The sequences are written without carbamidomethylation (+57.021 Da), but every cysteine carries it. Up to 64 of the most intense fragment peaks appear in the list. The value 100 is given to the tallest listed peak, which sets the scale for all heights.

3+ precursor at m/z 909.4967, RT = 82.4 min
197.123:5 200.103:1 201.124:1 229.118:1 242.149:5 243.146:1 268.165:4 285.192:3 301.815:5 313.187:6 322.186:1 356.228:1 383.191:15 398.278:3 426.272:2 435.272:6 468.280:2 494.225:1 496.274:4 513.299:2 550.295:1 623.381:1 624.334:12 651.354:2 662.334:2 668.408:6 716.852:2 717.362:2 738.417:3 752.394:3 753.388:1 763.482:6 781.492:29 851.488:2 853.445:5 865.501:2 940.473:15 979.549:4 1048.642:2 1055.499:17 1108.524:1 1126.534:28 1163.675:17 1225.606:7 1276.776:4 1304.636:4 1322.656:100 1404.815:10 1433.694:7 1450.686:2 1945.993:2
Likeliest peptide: LGAAINKIPGLDIQPVADSTTTDLFR 99%
Modified residues: none | Calculated monoisotopic mass: 2725.4650 Da | Error: +1.2 ppm | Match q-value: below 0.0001 | Observed mass: 2725.468 Da | Residues the ladder does not order: L1-A3, N6-K7, P9-G10, F25-R26
Identified fragments: 200.103 int GAA, 201.124 int LD-CO, 229.118 int LD, 242.149 b3, 243.146 int NK, 268.165 int IPG, 285.192 a4, 313.187 b4, 322.186 y2, 356.228 int INK, 383.191 int PGLD, 398.278 a5, 426.272 b5, 435.272 y3, 468.280 b10++, 496.274 int PGLDI, 550.295 y4, 624.334 int PGLDIQ, 651.354 y5, 668.408 b7, 716.852 y13-H2O++, 752.394 y6, 763.482 b8-H2O, 781.492 b8, 853.445 y7, 940.473 y8, 1048.642 b11, 1055.499 y9, 1108.524 y10-H2O, 1126.534 y10, 1163.675 b12, 1225.606 y11, 1276.776 b13, 1304.636 y12-H2O, 1322.656 y12, 1404.815 b14, 1433.694 y13-NH3, 1945.993 y18

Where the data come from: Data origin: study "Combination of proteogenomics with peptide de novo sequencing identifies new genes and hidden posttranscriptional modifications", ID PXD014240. Sample origin: Sordaria macrospora. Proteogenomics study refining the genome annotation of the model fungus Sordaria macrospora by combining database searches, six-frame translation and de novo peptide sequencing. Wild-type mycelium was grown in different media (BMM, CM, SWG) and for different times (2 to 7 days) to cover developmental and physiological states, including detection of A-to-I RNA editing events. Experimental condition: strain: R19027 (wild type); genotype: wild type; genome: PRJNA391581; material: mycelium; time: 7 days; medium: BMM liquid medium; method: trypsin digestion, pH 8. Digestion of the proteins employed trypsin.